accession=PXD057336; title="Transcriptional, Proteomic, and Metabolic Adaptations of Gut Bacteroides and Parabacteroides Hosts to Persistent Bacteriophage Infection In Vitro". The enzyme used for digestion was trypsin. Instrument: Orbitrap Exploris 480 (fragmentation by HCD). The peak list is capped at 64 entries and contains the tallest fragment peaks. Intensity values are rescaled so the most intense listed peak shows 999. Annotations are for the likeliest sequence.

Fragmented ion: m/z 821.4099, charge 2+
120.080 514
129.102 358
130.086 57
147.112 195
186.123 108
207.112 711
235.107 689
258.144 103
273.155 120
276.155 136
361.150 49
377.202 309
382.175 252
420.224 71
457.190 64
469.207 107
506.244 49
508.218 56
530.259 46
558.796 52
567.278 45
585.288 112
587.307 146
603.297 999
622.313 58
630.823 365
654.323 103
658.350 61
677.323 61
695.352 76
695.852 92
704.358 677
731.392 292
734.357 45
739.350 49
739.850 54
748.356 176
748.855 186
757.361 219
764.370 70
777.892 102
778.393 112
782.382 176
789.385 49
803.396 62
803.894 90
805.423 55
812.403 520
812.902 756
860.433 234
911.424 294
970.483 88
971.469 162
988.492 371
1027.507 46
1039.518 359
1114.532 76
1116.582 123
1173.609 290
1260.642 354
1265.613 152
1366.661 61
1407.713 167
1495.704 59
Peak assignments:
147.112 y1
276.155 y2
377.202 y3
506.244 y4
603.297 y5
731.392 y6
860.433 y7
988.492 y8
1116.582 y9
558.796 y9(2+)
1173.609 y10
587.307 y10(2+)
1260.642 y11
630.823 y11(2+)
1407.713 y12
704.358 y12(2+)
777.892 y13(2+)
235.107 b2
382.175 b3
469.207 b4
654.323 b6
782.382 b7
911.424 b8
1039.518 b9
1265.613 b11
1366.661 b12
1495.704 b13
748.356 b13(2+)
129.102 y1-18
130.086 y1-17
258.144 y2-18
585.288 y5-18
970.483 y8-18
971.469 y8-17
622.313 y11-17(2+)
695.352 y12-18(2+)
508.218 b5-18
764.370 b7-18
739.350 b13-18(2+)
207.112 a2
812.403 parent-18(2+)
186.123 internal GK
273.155 internal SGK
420.224 internal FSGK
457.190 internal PETE
120.080 immonium F
695.852 y12-18(2+) isotope
739.850 b13-18(2+) isotope
748.855 b13(2+) isotope
778.393 y13(2+) isotope
812.902 parent-18(2+) isotope
Best hit: SFFSGKQEKPETEK
Probability: 99%
Modified residues: none
Formula: C73H112N18O25
Intensity explained: 93%
Bonds covered: 13 of 13
Precursor neutral mass: 1640.805 Da